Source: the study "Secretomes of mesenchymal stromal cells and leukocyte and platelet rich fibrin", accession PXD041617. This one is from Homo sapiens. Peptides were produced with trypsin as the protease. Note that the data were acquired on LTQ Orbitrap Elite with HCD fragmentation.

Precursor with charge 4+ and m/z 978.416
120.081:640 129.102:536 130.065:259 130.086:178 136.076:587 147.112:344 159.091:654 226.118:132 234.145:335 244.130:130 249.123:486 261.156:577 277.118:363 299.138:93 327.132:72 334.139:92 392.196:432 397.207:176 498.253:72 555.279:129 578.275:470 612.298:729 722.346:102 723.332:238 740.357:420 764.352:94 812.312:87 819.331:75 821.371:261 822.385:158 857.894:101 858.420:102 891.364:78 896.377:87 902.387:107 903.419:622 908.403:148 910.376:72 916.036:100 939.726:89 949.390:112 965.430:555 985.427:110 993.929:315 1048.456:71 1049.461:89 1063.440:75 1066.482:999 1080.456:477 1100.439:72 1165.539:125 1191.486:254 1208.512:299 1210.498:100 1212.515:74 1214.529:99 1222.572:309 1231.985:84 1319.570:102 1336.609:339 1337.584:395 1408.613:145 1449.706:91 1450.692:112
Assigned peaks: y(1) +K 147.11 | y(2) +S 234.15 | y(3) +Y 397.21 | y(4) +T 498.25 | y(5) +G 555.28 | y(6) +G 612.30 | y(7) +Q 740.36 | y(8) +Y 903.42 | y(9) +Y 1066.48 | y(10) +V 1165.54 | y(11) +G 1222.57 | y(12) +N 1336.61 | y(13) +L 1449.71 | y(15)(2+) +GH 822.39 | b(2) +FE 277.12 | b(3) +G 334.14 | b(25)(3+) 916.04 | y(1)-18 129.10 | y(1)-17 130.09 | y(7)-18 722.35 | y(7)-17 723.33 | y(9)-17 1049.46 | a(2) 249.12 | internal YY-28 299.14 | internal YY 327.13 | immonium F 120.08 | immonium Y 136.08 | immonium W 159.09
Leading candidate: FEGNCAEQDGSGWWM[+15.9949]NKCHAGHLNGVYYQGGTYSK 0.60; FEGNCAEQDGSGW[+15.9949]WMNKCHAGHLNGVYYQGGTYSK 0.10; FEGNCAEQDGSGWW[+15.9949]MNKCHAGHLNGVYYQGGTYSK 0.10
These differ only in where the modification sits.
Protein's organism: Homo sapiens